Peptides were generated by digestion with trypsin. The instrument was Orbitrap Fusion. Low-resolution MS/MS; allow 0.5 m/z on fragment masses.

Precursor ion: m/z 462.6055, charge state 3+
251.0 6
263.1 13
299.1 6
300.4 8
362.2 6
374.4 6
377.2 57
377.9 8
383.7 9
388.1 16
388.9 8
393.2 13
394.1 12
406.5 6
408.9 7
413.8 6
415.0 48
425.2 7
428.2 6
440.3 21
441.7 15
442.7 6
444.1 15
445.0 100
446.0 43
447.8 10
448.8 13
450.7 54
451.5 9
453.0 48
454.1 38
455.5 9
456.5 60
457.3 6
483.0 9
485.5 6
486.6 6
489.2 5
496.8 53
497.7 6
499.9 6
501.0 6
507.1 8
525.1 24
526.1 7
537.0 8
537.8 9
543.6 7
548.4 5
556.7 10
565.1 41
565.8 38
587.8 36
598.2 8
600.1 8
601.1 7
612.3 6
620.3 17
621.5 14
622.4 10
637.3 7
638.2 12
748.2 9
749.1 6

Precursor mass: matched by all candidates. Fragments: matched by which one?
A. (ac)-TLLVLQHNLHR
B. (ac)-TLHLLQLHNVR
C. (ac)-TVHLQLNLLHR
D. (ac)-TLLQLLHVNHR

B, that is, (ac)-TLHLLQLHNVR. b and y ions with a match: 4 for A, 16 for B, 4 for C and 7 for D.

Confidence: very strong
Explained peaks: 263.1 y4++, 377.2 y9+++, 383.7 y6++, 388.1 y3, 415.0 y10+++, 440.3 y7++, 456.5 precursor-H2O+++, 489.2 b4-H2O, 496.8 y8++, 499.9 b8++, 507.1 b4, 525.1 y4, 526.1 y4 M+1, 565.1 y9++, 620.3 b5, 638.2 y5, 748.2 b6, 749.1 b6 M+1